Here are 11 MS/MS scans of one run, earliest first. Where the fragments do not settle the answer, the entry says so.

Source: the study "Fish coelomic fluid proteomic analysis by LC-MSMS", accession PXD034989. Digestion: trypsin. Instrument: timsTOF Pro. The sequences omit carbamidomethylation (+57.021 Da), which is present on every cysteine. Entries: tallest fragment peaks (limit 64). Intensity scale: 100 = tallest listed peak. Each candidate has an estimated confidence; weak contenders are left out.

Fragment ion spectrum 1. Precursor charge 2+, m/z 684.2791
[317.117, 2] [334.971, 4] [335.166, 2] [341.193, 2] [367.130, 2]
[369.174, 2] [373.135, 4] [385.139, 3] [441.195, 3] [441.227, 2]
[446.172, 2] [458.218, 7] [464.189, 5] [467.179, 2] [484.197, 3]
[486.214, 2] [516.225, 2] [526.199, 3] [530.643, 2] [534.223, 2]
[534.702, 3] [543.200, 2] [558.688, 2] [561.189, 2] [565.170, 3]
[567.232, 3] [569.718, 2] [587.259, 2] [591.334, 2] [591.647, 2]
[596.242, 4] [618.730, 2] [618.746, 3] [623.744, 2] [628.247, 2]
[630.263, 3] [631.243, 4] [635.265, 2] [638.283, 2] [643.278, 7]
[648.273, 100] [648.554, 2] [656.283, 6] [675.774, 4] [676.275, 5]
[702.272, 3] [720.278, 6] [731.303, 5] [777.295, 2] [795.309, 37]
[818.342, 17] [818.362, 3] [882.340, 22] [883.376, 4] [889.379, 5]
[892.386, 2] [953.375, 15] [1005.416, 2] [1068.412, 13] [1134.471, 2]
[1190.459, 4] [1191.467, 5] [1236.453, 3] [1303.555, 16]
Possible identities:
1. LGEDASM[Oxidation]PSECR [near certain, 99%]
Share of listed intensity explained: 72%
Annotation: 373.135 = int GEDA, 446.172 = y3-H2O, 458.218 = a5, 464.189 = y3, 486.214 = b5, 526.199 = y9-NH3++, 534.702 = y9++, 618.730 = y11-H2O++, 630.263 = y5-H2O, 631.243 = y5-NH3, 648.273 = y5, 656.283 = b7-CH4SO, 675.774 = parent-NH3++, 676.275 = parent-NH3++ isotope, 702.272 = b7-H2O, 720.278 = b7, 777.295 = y6-H2O, 795.309 = y6, 818.342 = y7-CH4SO, 882.340 = y7, 889.379 = y8-CH4SO, 953.375 = y8, 1068.412 = y9, 1190.459 = y11-CH4SO, 1191.467 = y11-CH4SO isotope, 1236.453 = y11-H2O

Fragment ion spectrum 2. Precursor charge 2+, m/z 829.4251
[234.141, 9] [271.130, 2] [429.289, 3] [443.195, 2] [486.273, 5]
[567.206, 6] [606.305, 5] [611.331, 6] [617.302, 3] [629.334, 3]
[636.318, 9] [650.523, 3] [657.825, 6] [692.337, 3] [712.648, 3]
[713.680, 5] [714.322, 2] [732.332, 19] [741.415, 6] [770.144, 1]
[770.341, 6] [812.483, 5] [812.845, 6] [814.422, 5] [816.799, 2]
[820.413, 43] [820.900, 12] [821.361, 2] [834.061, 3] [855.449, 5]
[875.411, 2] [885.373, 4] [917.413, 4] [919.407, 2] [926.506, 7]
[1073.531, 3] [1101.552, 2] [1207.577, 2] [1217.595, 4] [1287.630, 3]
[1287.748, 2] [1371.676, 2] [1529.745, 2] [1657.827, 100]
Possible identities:
1. KCQSLDANLASVHSK [very likely, 90%]
Share of listed intensity explained: 65%
Annotation: 234.141 = y2, 617.302 = b5, 714.322 = b6-H2O, 732.332 = b6, 741.415 = y7, 820.413 = parent-H2O++, 820.900 = parent-NH3++, 917.413 = b8, 926.506 = y9, 1073.531 = a10, 1101.552 = b10, 1287.630 = b12, 1529.745 = y14, 1657.827 = parent

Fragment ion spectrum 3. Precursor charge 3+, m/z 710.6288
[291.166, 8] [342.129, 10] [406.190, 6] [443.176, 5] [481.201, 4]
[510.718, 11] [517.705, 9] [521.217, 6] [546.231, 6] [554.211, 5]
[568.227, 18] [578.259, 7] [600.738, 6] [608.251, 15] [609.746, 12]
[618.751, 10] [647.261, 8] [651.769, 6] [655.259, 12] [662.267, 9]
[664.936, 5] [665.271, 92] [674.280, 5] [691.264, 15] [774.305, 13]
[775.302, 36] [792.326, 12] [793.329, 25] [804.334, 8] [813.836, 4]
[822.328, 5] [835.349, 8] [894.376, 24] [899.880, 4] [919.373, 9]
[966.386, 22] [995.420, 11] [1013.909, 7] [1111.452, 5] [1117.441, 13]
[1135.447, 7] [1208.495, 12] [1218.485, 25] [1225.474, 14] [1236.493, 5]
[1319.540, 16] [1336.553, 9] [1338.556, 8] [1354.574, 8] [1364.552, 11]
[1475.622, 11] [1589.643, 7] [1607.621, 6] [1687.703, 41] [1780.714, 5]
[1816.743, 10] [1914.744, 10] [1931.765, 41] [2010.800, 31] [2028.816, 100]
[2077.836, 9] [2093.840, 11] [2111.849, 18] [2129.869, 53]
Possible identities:
1. TPDEPDHLDDTTQGSDDGSK [near certain, 99%]
Share of listed intensity explained: 77%
Annotation: 291.166 = y3, 342.129 = int PDE, 406.190 = y4, 443.176 = b4, 481.201 = int DHLD, 510.718 = b9++, 521.217 = y5, 554.211 = int PDEPD, 568.227 = b10++, 608.251 = y6, 609.746 = b11-H2O++, 618.751 = b11++, 647.261 = y7-H2O, 655.259 = b6, 665.271 = y7, 691.264 = int PDEPDH, 774.305 = b7-H2O, 793.329 = y8, 835.349 = y16-H2O++, 894.376 = y9, 899.880 = y17-H2O++, 966.386 = y18++, 995.420 = y10, 1117.441 = b10-H2O, 1135.447 = b10, 1208.495 = a11, 1218.485 = b11-H2O, 1225.474 = y12, 1236.493 = b11, 1319.540 = b12-H2O, 1338.556 = y13, 1475.622 = y14, 1687.703 = y16, 1816.743 = y17, 1914.744 = y18-NH3, 1931.765 = y18, 2010.800 = y19-H2O, 2028.816 = y19, 2129.869 = parent

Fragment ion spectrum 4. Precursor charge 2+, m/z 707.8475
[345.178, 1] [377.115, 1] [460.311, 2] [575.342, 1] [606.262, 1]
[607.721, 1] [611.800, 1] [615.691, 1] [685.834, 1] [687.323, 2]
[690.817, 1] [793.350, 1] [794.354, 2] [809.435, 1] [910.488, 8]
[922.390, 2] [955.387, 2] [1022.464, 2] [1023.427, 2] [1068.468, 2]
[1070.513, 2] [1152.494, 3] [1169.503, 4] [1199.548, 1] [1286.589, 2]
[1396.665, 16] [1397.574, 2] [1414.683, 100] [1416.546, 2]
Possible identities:
1. SKECTEYAVSIK [very likely, 90%]
Share of listed intensity explained: 69%
Annotation: 345.178 = b3, 606.262 = b5, 809.435 = y7, 910.488 = y8, 1068.468 = b9, 1070.513 = y9, 1199.548 = y10, 1414.683 = parent

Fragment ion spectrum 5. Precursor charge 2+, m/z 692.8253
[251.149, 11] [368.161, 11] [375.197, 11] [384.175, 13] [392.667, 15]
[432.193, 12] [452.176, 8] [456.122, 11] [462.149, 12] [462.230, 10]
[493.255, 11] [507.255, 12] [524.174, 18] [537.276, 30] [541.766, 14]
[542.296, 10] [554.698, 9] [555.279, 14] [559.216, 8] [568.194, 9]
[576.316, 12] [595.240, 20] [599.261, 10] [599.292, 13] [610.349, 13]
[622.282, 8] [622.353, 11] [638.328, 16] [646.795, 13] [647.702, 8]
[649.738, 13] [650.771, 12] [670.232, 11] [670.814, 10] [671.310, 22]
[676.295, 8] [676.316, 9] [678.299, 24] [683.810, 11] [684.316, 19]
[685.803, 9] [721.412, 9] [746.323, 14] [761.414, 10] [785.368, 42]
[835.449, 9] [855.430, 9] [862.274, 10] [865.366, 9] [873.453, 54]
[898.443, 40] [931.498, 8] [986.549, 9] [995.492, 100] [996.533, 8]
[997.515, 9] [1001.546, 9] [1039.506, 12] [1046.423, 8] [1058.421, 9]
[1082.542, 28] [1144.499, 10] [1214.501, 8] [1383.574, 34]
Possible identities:
1. TSNSPLM[Oxidation]TNTFR [near certain, 99%]
Share of listed intensity explained: 32%
Annotation: 384.175 = y6-H2O++, 537.276 = y4, 541.766 = y9++, 638.328 = y5, 684.316 = parent-NH3++, 785.368 = y6, 898.443 = y7, 931.498 = y8-CH4SO, 995.492 = y8, 1082.542 = y9
Further peaks fit a co-eluting peptide: ESQDYSVISAER, 2+, precursor 692.32. Ions: 375.197 = y3, 462.230 = y4, 761.414 = y7, 1039.506 = y9

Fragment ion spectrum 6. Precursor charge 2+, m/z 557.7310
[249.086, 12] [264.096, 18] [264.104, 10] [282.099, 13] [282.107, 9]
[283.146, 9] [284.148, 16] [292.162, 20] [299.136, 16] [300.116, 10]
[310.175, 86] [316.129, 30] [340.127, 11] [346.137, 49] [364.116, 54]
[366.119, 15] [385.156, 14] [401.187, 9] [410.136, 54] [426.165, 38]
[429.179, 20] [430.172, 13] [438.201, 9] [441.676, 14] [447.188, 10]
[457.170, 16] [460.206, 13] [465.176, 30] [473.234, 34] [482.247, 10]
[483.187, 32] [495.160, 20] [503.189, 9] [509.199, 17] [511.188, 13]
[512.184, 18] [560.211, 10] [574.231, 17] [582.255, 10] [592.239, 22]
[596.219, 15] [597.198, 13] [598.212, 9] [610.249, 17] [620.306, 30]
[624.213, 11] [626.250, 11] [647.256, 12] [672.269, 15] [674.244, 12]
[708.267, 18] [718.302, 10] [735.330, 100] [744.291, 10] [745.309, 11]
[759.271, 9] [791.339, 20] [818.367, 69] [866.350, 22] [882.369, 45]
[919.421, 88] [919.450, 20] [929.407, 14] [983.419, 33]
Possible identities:
1. MTM[Oxidation]DFYYK [near certain, 98%]
Share of listed intensity explained: 50% | Protein: Complement C3 (LOC113049641, A0A6P6K6U1) | Protein positions: 1367-1374
Annotation: 310.175 = y2, 316.129 = b3-CH4SO, 364.116 = int TM[Oxidation]D, 410.136 = int M[Oxidation]DF, 426.165 = int DFY, 473.234 = y3, 495.160 = b4, 511.188 = int TM[Oxidation]DF, 620.306 = y4, 624.213 = b5-H2O, 718.302 = y5-NH3, 735.330 = y5, 818.367 = y6-CH4SO, 882.369 = y6, 919.421 = y7-CH4SO, 983.419 = y7

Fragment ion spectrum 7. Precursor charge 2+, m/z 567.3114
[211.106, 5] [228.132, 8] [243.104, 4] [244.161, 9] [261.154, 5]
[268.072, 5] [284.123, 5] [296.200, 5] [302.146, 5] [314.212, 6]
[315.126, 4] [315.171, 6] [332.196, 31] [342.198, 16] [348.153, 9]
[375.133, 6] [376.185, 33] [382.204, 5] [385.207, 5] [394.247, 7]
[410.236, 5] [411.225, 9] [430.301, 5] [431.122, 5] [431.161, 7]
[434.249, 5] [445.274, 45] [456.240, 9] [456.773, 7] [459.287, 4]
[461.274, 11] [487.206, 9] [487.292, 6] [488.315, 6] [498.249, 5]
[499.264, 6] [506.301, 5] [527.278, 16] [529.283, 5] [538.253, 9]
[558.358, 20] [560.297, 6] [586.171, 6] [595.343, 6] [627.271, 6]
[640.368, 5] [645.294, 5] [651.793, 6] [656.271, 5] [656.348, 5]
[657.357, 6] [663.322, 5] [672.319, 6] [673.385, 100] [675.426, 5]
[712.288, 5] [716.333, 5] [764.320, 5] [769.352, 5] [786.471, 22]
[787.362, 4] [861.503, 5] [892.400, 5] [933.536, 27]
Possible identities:
1. AEFIDIINAK [near certain, 99%]
Share of listed intensity explained: 51% | Protein: Triosephosphate isomerase (LOC113116384, A0A6P6R5I7) | Protein positions: 238-247
Annotation: 228.132 = int IN, 315.171 = y3-NH3, 332.196 = y3, 342.198 = int IDI, 348.153 = b3, 376.185 = int FID, 445.274 = y4, 558.358 = y5, 656.348 = y6-NH3, 673.385 = y6, 786.471 = y7, 933.536 = y8

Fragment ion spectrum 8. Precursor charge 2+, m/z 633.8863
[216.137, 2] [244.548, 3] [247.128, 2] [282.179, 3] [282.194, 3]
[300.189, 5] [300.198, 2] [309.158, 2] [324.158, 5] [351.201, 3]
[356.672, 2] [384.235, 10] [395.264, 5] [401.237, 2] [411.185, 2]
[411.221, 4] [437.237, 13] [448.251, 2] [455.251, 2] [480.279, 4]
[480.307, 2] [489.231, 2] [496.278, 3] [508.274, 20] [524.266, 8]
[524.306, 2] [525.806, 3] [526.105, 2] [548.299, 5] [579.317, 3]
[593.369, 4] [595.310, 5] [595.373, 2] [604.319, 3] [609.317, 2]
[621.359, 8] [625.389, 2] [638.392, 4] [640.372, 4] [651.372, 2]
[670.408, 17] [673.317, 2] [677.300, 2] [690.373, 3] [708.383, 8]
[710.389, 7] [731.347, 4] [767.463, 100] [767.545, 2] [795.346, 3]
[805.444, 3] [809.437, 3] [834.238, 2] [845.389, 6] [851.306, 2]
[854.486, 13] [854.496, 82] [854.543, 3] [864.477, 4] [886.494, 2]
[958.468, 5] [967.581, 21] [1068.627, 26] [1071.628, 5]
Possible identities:
1. VVTLSPPELAIK [very likely, 90%]
Share of listed intensity explained: 67%
Annotation: 282.179 = b3-H2O, 300.189 = b3, 384.235 = y7++, 395.264 = b4-H2O, 401.237 = int VTLS, 411.185 = int SPPE, 411.221 = int PELA, 437.237 = int PPEL, 508.274 = int PPELA, 524.306 = int PELAI, 525.806 = y10-H2O++, 621.359 = int PPELAI, 670.408 = y6, 767.463 = y7, 805.444 = b8-H2O, 854.496 = y8, 967.581 = y9, 1068.627 = y10

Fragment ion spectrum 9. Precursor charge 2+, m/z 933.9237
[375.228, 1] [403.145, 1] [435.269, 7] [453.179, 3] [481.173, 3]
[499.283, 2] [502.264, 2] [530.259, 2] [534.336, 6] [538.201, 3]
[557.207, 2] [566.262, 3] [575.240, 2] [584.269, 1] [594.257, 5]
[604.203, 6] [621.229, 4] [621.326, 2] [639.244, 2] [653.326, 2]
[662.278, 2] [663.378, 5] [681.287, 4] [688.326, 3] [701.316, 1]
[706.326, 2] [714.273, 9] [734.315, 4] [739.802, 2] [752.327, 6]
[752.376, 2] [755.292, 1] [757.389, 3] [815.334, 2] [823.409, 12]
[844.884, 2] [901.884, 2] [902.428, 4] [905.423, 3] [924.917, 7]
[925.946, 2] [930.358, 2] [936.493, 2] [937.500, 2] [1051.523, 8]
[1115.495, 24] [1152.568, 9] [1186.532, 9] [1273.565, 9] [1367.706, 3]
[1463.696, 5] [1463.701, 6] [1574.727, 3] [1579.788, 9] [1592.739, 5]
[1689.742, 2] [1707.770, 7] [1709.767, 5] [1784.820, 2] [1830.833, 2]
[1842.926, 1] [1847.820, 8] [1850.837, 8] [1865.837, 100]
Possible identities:
1. GM[Oxidation]EFLSAPDSYYDSLR [very likely, 90%]
Share of listed intensity explained: 21%
Annotation: 453.179 = a4, 481.173 = b4, 530.259 = b5-CH4SO, 566.262 = a5, 594.257 = b5, 653.326 = y5, 681.287 = b6, 688.326 = b7-CH4SO, 734.315 = b7-H2O, 752.327 = b7, 1115.495 = y9, 1186.532 = y10, 1273.565 = y11

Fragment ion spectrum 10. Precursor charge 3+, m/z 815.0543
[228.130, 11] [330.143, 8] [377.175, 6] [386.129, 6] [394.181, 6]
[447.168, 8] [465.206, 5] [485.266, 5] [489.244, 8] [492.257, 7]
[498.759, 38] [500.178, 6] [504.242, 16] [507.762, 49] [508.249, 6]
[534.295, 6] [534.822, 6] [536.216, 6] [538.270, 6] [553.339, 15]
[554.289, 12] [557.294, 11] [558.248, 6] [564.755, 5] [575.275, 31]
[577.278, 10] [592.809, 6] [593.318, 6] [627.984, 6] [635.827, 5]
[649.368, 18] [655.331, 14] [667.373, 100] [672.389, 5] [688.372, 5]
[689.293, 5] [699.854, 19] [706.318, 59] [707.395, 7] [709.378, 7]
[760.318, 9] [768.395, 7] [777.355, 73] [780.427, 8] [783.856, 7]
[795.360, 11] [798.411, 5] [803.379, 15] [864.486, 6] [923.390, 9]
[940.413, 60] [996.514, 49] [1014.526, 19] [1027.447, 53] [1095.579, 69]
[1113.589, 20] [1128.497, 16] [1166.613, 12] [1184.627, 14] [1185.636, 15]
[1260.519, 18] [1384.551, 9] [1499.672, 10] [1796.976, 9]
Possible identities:
1. LPQLTNP[Oxidation]YAVAMTSYAMANENK [near certain, 99%]
Share of listed intensity explained: 64%
Annotation: 504.242 = y4, 553.339 = b5, 554.289 = int PQLTN, 558.248 = y5-NH3, 564.755 = y10++, 575.275 = y5, 649.368 = b6-H2O, 667.373 = b6, 689.293 = y6-NH3, 706.318 = y6, 760.318 = y7-NH3, 777.355 = y7, 780.427 = b7, 923.390 = y8-NH3, 940.413 = y8, 996.514 = b9-H2O, 1014.526 = b9, 1027.447 = y9, 1095.579 = b10-H2O, 1113.589 = b10, 1128.497 = y10, 1166.613 = b11-H2O, 1184.627 = b11, 1185.636 = b11 isotope

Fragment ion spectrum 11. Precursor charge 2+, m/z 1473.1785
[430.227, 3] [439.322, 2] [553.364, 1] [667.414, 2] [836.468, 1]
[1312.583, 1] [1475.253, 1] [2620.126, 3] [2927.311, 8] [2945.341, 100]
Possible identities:
1. VIILNNWEMCANM[Oxidation]FGTFEDTIDPAK [long shot, 35%]
2. VIILNNWEM[Oxidation]CANMFGTFEDTIDPAK [long shot, 25%]
The doubt is over which residue is modified.
Annotation, assuming the first: 430.227 = y4, 439.322 = b4, 553.364 = b5, 667.414 = b6, 836.468 = b7-NH3, 2620.126 = y22, 2945.341 = parent